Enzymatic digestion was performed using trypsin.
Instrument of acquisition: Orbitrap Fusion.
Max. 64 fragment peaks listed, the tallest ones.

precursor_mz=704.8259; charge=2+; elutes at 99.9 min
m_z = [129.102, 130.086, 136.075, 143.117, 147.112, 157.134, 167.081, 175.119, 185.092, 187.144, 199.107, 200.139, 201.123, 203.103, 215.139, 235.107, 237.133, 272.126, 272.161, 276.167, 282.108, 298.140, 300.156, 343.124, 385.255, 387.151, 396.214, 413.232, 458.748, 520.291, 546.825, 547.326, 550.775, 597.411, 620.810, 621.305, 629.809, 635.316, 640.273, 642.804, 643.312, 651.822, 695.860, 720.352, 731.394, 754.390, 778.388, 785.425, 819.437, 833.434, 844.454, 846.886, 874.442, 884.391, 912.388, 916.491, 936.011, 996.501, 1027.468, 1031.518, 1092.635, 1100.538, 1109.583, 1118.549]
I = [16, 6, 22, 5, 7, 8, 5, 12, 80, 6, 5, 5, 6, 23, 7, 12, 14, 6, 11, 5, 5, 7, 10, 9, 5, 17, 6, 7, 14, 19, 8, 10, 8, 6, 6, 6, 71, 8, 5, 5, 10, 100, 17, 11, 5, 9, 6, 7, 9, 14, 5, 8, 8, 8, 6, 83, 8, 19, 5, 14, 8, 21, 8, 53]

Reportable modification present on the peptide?
Yes (acetylation on the N-terminus and oxidation on M2).

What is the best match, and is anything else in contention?
  [+42.0106]-TM[+15.9949]SDPIADMLTR [0.99]

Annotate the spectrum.
175.119 y1
276.167 y2
300.156 IAD internal
458.748 y8^2
520.291 y4
550.775 y10-18^2
635.316 y5
819.437 y7
916.491 y8
1031.518 y9
1100.538 y10-18
1118.549 y10

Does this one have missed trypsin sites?
No.